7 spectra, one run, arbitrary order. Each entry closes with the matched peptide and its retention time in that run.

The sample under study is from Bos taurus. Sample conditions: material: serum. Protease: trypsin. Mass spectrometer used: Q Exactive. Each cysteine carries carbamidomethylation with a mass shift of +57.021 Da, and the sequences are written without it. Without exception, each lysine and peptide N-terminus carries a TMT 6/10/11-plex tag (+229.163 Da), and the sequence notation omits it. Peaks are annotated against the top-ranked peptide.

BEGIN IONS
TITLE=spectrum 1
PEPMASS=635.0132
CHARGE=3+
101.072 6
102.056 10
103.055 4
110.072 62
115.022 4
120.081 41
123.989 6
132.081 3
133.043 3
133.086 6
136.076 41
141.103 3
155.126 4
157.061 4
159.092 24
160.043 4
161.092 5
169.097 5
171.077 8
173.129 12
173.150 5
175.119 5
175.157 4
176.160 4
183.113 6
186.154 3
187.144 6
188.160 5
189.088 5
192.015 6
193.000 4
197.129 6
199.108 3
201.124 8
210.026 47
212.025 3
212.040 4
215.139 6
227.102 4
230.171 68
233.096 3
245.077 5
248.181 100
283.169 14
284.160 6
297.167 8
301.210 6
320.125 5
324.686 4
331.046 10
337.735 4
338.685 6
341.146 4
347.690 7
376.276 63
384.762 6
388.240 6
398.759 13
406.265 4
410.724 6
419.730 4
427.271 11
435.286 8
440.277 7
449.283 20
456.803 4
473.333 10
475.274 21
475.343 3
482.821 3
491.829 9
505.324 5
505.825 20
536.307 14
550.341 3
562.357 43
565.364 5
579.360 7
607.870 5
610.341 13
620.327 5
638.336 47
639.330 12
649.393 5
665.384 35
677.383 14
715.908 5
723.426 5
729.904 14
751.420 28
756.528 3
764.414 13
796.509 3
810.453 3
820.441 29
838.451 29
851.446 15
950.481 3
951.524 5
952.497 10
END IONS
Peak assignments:
y1: 376.276
y2: 562.357
y3: 677.383
y4: 764.414
y5: 851.446
y6: 952.497
b1: 301.210
b2: 388.240
b3: 475.274
b4: 638.336
b5: 751.420
b6: 838.451
b4-H2O: 620.327
b6-H2O: 820.441
a4: 610.341
a5: 723.426
a6: 810.453
imm(Y): 136.076
imm(W): 159.092
whole tag: 230.171
ID: ASSYLSLTSSDWK
P(correct): 99%
Elution time: 89.0 minutes

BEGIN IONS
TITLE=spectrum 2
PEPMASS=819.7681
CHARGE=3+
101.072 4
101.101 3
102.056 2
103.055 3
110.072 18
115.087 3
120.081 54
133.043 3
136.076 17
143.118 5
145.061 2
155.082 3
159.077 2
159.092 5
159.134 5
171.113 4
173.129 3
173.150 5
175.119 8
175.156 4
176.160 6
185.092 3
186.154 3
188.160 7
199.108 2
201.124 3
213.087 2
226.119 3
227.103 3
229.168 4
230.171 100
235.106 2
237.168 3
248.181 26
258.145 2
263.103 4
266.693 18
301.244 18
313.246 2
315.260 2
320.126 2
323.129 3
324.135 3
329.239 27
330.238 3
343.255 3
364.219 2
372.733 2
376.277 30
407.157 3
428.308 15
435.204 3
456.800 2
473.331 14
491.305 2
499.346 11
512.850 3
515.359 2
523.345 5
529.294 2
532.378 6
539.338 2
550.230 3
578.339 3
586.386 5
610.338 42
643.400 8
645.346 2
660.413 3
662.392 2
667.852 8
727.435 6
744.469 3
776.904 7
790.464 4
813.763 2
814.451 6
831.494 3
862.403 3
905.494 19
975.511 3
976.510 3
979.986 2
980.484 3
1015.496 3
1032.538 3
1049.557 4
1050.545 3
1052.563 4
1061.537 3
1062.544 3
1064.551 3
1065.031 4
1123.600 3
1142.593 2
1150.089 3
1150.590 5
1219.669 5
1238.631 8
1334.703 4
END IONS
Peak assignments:
y1: 376.277
y2: 532.378
y2^2+: 266.693
y4^2+: 372.733
y5: 831.494
y7: 1049.557
y9: 1219.669
y9^2+: 610.338
y10: 1334.703
y10^2+: 667.852
y12^2+: 776.904
y16^2+: 979.986
y17^2+: 1015.496
y18^2+: 1065.031
b1: 329.239
b2: 428.308
b3: 499.346
b5: 643.400
b6: 790.464
b7: 905.494
b8: 1052.563
b9: 1123.600
b10: 1238.631
y4-NH3: 727.435
y4-NH3^2+: 364.219
y7-NH3: 1032.538
a1: 301.244
p-H2O^3+: 813.763
internal VA-CO: 143.118
internal SG: 145.061
internal AS: 159.077
internal VA: 171.113
internal IS-CO: 173.129
internal SP: 185.092
internal IS: 201.124
internal PD: 213.087
internal VAS: 258.145
internal FD: 263.103
internal GFD: 320.126
internal SGFD: 407.157
imm(F): 120.081
whole tag: 230.171
y16^2+ iso1: 980.484
ID: VVASGFDFAN[Deamidated]GISMSPDRK
P(correct): 99%
Elution time: 88.3 minutes

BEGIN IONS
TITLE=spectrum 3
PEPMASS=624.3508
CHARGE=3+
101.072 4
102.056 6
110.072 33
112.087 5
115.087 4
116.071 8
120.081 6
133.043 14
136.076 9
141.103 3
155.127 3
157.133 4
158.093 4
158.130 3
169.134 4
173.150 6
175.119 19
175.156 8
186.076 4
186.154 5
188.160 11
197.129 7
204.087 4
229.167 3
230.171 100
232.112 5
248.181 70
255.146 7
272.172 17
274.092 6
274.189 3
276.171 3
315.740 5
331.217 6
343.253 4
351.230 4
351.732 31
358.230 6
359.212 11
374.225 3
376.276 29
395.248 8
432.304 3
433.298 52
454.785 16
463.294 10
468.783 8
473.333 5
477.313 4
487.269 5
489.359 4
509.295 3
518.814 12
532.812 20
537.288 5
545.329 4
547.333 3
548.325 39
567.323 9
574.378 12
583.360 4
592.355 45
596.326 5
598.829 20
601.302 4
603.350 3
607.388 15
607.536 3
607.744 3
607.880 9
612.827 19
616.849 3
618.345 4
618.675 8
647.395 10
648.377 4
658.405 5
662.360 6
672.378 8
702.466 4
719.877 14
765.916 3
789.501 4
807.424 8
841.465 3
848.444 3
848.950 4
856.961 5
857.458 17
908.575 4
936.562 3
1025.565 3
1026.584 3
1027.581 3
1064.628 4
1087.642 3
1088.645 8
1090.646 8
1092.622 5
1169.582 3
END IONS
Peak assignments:
y1: 376.276
y2: 433.298
y3: 548.325
y4: 647.395
y5: 807.424
y8: 1169.582
b2^2+: 351.732
b3^2+: 395.248
b4: 936.562
b4^2+: 468.783
b5^2+: 532.812
b6^2+: 612.827
b7^2+: 662.360
b8^2+: 719.877
p-H2O^3+: 618.345
p-NH3^3+: 618.675
imm(Q): 101.072
imm(F): 120.081
imm(C(cam)): 133.043
whole tag: 230.171
ID: KDSFQCVN[Deamidated]GK
P(correct): 99%
Elution time: 61.8 minutes

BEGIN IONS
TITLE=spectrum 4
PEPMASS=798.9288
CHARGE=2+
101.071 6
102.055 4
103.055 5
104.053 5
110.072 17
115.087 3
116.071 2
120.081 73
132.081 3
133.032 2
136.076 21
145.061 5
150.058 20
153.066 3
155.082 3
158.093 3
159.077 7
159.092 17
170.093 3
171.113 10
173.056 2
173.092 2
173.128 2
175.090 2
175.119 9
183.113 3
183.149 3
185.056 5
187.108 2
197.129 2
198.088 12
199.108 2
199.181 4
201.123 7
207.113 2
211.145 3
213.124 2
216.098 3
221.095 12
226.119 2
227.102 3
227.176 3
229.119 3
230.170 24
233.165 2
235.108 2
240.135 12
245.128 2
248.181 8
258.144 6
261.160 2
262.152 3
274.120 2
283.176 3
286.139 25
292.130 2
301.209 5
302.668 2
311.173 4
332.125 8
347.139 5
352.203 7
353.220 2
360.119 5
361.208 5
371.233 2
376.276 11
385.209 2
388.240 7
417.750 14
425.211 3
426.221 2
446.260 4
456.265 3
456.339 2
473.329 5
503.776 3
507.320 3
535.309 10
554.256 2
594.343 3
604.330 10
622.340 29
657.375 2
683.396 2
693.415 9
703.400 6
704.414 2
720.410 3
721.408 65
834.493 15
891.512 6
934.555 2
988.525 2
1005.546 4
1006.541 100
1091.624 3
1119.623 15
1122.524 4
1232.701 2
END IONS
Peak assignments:
y1: 150.058
y2: 221.095
b1: 301.209
b2: 388.240
b3: 535.309
b4: 622.340
b5: 721.408
b6: 834.493
b7: 891.512
b8: 1006.541
b9: 1119.623
b10: 1232.701
y4-H2O: 347.139
b4-H2O: 604.330
b5-H2O: 703.400
b8-H2O: 988.525
a4: 594.343
a5: 693.415
a9: 1091.624
internal GS: 145.061
internal SA: 159.077
internal LG: 171.113
internal GD: 173.056
internal SV: 187.108
internal GSA-H2O: 198.088
internal IL-CO: 199.181
internal DI-CO: 201.123
internal SF-CO: 207.113
internal GSA: 216.098
internal IL: 227.176
internal DI: 229.119
internal SF: 235.108
internal LGS-H2O: 240.135
internal LGS: 258.144
internal LGD: 286.139
internal VLGD: 385.209
imm(M): 104.053
imm(F): 120.081
whole tag: 230.170
ID: ASFSVLGDILGSAM
P(correct): 99%
Elution time: 126.8 minutes

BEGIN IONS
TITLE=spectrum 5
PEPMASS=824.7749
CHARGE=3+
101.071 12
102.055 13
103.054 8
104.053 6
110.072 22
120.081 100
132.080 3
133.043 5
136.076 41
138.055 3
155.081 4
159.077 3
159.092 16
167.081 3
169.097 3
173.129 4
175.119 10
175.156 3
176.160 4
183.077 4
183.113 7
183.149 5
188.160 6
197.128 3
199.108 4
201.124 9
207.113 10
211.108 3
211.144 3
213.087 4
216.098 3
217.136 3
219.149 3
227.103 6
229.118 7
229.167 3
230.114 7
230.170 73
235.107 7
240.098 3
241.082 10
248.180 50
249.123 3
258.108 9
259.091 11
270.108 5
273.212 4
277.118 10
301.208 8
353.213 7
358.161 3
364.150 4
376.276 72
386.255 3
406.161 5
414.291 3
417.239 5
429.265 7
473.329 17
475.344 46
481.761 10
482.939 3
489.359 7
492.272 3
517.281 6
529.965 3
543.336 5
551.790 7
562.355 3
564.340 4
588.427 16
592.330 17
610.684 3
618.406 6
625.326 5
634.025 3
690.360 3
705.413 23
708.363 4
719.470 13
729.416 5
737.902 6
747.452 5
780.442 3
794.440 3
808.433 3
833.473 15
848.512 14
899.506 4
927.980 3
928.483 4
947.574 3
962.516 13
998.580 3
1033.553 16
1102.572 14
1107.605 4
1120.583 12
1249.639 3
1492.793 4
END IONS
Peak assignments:
y1: 376.276
y2: 475.344
y3: 588.427
y4: 719.470
y5: 848.512
y6: 947.574
b1: 301.208
b2: 429.265
b3: 592.330
b4: 705.413
b5: 833.473
b6: 962.516
b7: 1033.553
b8: 1120.583
y11-H2O: 1492.793
b8-H2O: 1102.572
b9-H2O: 1249.639
a1: 273.212
a3: 564.340
internal AS: 159.077
internal EV-CO: 201.124
internal SF-CO: 207.113
internal EV-H2O: 211.108
internal EV: 229.118
internal QE-CO: 230.114
internal SF: 235.107
internal QE-H2O: 240.098
internal EE-H2O: 241.082
internal FE-CO: 249.123
internal QE: 258.108
internal EE: 259.091
internal FE: 277.118
internal EEV: 358.161
internal SFE: 364.150
internal FEE: 406.161
imm(Q): 101.071
imm(E): 102.055
imm(M): 104.053
imm(F): 120.081
imm(Y): 136.076
whole tag: 230.170
ID: AQYIQEASFEEVEMLVK
P(correct): 99%
Elution time: 108.6 minutes

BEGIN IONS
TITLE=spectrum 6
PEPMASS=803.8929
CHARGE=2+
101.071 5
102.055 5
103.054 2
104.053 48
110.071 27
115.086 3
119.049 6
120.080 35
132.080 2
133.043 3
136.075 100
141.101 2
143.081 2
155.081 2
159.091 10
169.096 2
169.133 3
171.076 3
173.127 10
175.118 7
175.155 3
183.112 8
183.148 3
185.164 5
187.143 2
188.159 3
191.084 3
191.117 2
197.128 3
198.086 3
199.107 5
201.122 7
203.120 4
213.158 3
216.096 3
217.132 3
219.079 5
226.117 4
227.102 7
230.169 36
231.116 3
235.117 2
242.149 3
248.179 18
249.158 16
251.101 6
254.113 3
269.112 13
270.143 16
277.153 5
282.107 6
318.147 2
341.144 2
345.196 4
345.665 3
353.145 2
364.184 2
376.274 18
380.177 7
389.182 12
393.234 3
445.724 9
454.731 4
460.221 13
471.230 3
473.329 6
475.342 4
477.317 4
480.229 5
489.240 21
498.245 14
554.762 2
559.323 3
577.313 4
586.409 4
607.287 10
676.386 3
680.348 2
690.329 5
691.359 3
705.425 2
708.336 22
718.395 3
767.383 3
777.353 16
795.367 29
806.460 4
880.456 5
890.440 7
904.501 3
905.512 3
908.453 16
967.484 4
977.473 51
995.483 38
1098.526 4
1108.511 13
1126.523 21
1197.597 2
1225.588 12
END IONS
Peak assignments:
y2: 269.112
b1: 345.196
b2: 460.221
b3: 607.287
b4: 708.336
b5: 795.367
b6: 908.453
b7: 995.483
b8: 1126.523
b9: 1225.588
y2-H2O: 251.101
y3-H2O: 364.184
b4-H2O: 690.329
b5-H2O: 777.353
b6-H2O: 890.440
b7-H2O: 977.473
b8-H2O: 1108.511
a6: 880.456
a7: 967.484
a8: 1098.526
a9: 1197.597
internal SL-CO: 173.127
internal SL-H2O: 183.112
internal VL-CO: 185.164
internal SM-CO: 191.084
internal SL: 201.122
internal MV-CO: 203.120
internal VL: 213.158
internal SM: 219.079
internal MV: 231.116
internal LY-CO: 249.158
internal LY: 277.153
internal SMV: 318.147
imm(M): 104.053
imm(F): 120.080
imm(Y): 136.075
whole tag: 230.169
ID: DDFTSLSMVLYS
P(correct): 99%
Elution time: 116.1 minutes

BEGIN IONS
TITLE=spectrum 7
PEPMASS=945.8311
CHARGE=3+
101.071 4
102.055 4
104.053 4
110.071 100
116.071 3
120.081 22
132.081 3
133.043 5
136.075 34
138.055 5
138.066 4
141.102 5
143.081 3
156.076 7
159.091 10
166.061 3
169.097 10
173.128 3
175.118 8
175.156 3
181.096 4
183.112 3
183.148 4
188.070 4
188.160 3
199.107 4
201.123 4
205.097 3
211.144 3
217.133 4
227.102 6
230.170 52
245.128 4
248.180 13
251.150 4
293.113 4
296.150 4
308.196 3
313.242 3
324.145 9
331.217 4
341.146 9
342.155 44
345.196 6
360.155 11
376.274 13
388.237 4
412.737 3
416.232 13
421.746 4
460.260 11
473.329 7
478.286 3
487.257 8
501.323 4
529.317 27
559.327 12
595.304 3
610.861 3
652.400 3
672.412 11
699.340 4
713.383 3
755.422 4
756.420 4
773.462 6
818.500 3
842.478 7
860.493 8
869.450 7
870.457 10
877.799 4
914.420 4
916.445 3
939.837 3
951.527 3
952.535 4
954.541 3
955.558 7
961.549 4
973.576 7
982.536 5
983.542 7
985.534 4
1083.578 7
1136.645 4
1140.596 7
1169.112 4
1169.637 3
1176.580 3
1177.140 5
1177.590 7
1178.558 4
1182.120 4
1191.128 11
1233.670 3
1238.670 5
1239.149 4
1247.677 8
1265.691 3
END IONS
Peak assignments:
y1: 205.097
y2: 342.155
b1: 331.217
b2: 460.260
b3: 559.327
b4: 672.412
b5: 773.462
b6: 860.493
b7: 973.576
b8: 1136.645
b9: 1265.691
b13^2+: 961.549
b15^2+: 1083.578
b16^2+: 1140.596
b17^2+: 1191.128
b18^2+: 1247.677
y2-H2O: 324.145
b6-H2O: 842.478
b7-H2O: 955.558
b13-H2O^2+: 952.535
b17-H2O^2+: 1182.120
b18-H2O^2+: 1238.670
b18-NH3^2+: 1239.149
p-H2O^3+: 939.837
internal SL-CO: 173.128
internal SL-H2O: 183.112
internal SL: 201.123
internal IH: 251.150
internal YE: 293.113
imm(E): 102.055
imm(H): 110.071
imm(Y): 136.075
imm(W): 159.091
whole tag: 230.170
ID: TEVLTSLYEEAVKEDNTIHW
P(correct): 99%
Elution time: 109.2 minutes